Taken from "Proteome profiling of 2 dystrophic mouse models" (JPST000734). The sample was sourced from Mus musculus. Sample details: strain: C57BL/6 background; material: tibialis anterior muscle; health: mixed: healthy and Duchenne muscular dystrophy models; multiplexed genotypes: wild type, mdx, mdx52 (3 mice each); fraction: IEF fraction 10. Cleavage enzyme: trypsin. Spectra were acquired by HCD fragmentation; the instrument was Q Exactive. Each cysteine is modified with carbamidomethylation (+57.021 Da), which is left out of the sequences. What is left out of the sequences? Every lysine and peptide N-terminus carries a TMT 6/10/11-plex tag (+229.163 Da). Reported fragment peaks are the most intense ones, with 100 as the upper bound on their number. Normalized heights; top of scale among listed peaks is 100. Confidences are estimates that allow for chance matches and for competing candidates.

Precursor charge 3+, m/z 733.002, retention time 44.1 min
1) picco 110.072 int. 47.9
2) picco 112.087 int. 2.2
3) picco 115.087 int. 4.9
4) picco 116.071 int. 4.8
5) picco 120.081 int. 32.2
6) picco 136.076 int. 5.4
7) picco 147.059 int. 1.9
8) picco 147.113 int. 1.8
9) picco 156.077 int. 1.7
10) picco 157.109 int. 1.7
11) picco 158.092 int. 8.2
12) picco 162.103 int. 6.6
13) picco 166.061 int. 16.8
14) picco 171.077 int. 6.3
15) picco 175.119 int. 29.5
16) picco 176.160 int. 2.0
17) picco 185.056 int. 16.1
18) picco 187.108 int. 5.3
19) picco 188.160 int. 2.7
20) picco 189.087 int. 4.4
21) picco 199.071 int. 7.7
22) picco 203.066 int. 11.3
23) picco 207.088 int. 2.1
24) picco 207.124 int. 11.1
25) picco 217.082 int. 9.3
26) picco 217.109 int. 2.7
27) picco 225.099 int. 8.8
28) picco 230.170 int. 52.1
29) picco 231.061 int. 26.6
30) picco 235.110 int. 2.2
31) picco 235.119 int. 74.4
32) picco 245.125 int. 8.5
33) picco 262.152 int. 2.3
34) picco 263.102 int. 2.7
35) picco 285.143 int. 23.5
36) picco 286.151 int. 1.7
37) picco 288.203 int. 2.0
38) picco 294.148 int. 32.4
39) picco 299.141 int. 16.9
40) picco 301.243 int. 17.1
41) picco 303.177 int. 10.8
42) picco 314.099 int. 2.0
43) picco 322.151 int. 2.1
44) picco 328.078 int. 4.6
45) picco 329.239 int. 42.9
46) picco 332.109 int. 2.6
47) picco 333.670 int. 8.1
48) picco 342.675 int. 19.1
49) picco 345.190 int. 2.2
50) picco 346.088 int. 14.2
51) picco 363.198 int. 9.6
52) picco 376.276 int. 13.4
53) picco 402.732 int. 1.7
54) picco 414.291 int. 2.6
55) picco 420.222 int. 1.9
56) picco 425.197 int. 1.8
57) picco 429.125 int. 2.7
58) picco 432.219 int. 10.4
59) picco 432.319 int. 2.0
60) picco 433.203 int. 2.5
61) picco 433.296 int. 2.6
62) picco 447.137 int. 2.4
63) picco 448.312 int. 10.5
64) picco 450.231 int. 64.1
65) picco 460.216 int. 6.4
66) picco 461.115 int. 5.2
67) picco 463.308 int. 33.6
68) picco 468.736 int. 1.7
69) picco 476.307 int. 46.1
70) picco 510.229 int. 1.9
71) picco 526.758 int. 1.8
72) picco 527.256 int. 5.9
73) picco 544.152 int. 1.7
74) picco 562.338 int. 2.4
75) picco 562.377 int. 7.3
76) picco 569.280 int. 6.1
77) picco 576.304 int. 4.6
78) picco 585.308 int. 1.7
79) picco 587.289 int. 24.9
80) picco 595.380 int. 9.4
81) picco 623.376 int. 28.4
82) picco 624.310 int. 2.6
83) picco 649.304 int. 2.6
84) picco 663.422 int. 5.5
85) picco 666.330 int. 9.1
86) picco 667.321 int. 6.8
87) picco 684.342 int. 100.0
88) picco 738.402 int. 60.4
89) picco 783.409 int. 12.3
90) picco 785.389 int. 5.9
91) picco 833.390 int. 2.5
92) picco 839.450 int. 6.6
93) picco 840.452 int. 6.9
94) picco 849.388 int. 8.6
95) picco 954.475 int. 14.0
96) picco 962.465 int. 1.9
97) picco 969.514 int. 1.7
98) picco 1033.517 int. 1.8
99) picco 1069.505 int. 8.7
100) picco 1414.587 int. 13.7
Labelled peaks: 175.119 y1 +R | 262.152 y2 +S | 363.198 y3 +T | 450.231 y4 +S | 587.289 y5 +H | 294.148 y5^2+ | 684.342 y6 +P | 342.675 y6^2+ | 783.409 y7 +V | 329.239 b1 +V | 476.307 b2 +F | 623.376 b3 +F | 738.402 b4 +D | 839.450 b5 +T | 954.475 b6 +D | 1069.505 b7 +D | 1414.587 b10 +DDD | 157.109 y1-H2O | 158.092 y1-NH3 | 245.125 y2-NH3 | 345.190 y3-H2O | 432.219 y4-H2O | 433.203 y4-NH3 | 217.109 y4-NH3^2+ | 569.280 y5-H2O | 285.143 y5-H2O^2+ | 666.330 y6-H2O | 667.321 y6-NH3 | 333.670 y6-H2O^2+ | 301.243 a1 | 448.312 a2 | 595.380 a3 | 171.077 internal ST-H2O | 189.087 internal ST | 199.071 internal DT-H2O | 203.066 internal DD-CO | 207.088 internal HS-H2O | 207.124 internal PH-CO | 217.082 internal DT | 225.099 internal HS | 231.061 internal DD | 235.110 internal FD-CO | 235.119 internal PH | 263.102 internal FD | 314.099 internal DTD-H2O | 322.151 internal PHS | 332.109 internal DTD | 346.088 internal DDD | 447.137 internal DTDD | 461.115 internal DDDD | 510.229 internal PHSTS | 110.072 H immonium | 112.087 R-NH3 immonium | 120.081 F immonium | 230.170 cleaved tag | 840.452 b5 M+1
Candidate sequences:
1) VFFDTDDDDDVPHSTSR, probability 0.99
Elemental formula: C91[13C]4H138N23[15N]O36
Monoisotopic mass: 2195.9810 Da
Explained intensity: 81%
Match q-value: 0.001
Neutral mass: 2195.984 Da
Order taken from the database: none